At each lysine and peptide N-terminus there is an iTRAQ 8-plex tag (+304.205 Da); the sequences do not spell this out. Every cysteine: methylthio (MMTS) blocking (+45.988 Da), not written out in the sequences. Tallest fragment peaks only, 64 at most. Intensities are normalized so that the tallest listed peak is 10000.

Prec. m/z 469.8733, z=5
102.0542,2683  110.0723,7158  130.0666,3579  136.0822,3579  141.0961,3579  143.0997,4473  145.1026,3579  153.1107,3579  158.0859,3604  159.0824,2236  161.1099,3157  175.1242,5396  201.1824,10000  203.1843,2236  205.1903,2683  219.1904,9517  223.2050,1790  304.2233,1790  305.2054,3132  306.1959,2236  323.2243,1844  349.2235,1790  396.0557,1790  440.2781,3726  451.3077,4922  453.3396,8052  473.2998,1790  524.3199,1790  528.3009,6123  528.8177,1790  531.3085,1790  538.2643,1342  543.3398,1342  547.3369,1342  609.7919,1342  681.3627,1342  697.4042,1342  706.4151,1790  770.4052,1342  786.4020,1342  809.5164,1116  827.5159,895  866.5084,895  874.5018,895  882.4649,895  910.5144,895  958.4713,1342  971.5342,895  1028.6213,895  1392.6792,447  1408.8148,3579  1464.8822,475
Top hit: RVHLMNPMVPGLTGSK (confidence 0.90)
Chemical formula: C89[13C]14H177N29[15N]2O26S2
Theoretical neutral mass: 2344.3333 Da
Species: Homo sapiens
Neutral mass: 2344.330 Da
Residues the ladder does not order: R1-H3, L4-N6, P7-P10, L12-K16
Fragment matches:
110.0723: Imm-H
528.3009: b6++
349.2235: b3++
809.5164: y5+
866.5084: y6+

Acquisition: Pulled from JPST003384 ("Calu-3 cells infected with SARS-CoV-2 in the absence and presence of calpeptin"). Sampled organism(s): Homo sapiens. Recorded for this sample: strain: Calu-3; material: cells. The digesting enzyme was trypsin. Analysis was carried out on TripleTOF 5600.